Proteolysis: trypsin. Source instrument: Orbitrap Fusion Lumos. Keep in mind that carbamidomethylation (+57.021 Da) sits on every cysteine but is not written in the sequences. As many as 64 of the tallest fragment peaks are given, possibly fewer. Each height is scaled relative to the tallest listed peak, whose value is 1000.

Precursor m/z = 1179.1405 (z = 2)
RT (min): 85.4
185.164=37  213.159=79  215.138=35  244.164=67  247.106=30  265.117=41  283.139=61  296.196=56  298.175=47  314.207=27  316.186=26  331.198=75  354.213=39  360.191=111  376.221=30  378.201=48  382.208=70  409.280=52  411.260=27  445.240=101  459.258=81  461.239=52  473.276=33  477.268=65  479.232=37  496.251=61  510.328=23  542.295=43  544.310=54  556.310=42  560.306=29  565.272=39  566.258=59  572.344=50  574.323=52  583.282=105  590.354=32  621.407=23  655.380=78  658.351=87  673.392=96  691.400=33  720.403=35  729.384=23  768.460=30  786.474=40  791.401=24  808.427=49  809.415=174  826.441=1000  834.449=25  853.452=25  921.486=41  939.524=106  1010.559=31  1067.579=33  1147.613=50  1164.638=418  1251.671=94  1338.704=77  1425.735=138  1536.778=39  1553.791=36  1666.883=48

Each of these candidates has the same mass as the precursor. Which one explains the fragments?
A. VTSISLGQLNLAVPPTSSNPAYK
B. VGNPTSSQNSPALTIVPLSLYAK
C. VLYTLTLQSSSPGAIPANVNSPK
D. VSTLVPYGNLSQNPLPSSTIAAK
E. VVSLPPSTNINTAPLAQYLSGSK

C, namely VLYTLTLQSSSPGAIPANVNSPK. Matched ions (b and y): 0 for A, 0 for B, 21 for C, 1 for D and 2 for E.

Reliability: 99%
Fragment assignments: 185.164 [a2], 213.159 [b2], 215.138 [int. TL], 244.164 [y2], 247.106 [int. YT-H2O], 265.117 [int. YT], 283.139 [int. PAN], 298.175 [int. TLT-H2O], 316.186 [int. TLT], 331.198 [y3], 360.191 [int. LYT-H2O], 376.221 [b3], 378.201 [int. LYT], 382.208 [int. PANV], 445.240 [y4], 459.258 [b4-H2O], 477.268 [b4], 496.251 [int. PANVN], 544.310 [y5], 572.344 [b5-H2O], 583.282 [int. PANVNS], 590.354 [b5], 658.351 [y6], 673.392 [b6-H2O], 691.400 [b6], 729.384 [y7], 786.474 [b7-H2O], 808.427 [y8-H2O], 809.415 [y8-NH3], 826.441 [y8], 939.524 [y9], 1010.559 [y10], 1067.579 [y11], 1147.613 [y12-NH3], 1164.638 [y12], 1251.671 [y13], 1338.704 [y14], 1425.735 [y15], 1536.778 [y16-NH3], 1553.791 [y16], 1666.883 [y17]